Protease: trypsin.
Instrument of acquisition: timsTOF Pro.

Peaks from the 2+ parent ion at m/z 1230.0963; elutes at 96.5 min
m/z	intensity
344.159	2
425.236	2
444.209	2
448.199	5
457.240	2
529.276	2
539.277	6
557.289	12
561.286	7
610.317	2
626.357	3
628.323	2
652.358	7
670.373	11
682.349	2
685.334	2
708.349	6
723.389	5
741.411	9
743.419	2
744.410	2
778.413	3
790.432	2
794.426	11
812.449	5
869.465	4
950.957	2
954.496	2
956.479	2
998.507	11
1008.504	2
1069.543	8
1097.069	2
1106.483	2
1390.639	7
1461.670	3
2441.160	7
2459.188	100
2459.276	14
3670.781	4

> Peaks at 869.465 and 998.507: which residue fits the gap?
That is a gap of 129.042, so it matches glutamate (E) (residue mass 129.043).

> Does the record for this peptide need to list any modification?
No, none to report.

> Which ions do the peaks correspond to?
2459.188 = parent, 557.289 = b5, 794.426 = b8-H2O, 670.373 = b6, 998.507 = b10, 741.411 = b7, 1069.543 = b11, 652.358 = b6-H2O, 561.286 = y5, 1390.639 = y12, 708.349 = y6, 539.277 = b5-H2O, 448.199 = y4, 723.389 = b7-H2O, 812.449 = b8, 869.465 = b9, 1461.670 = y13, 444.209 = b4, 954.496 = y8, 1008.504 = y19++

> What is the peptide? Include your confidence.
TLNDLIAAGEAGTYDFVFIDADK (0.99)

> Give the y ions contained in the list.
y4, y5, y6, y8, y12, y13 and y19.

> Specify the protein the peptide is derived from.
Catechol-O-methyltransferase domain containing 1 (comtd1, A0A8C9ZD72, Sander lucioperca), residues 150 to 172.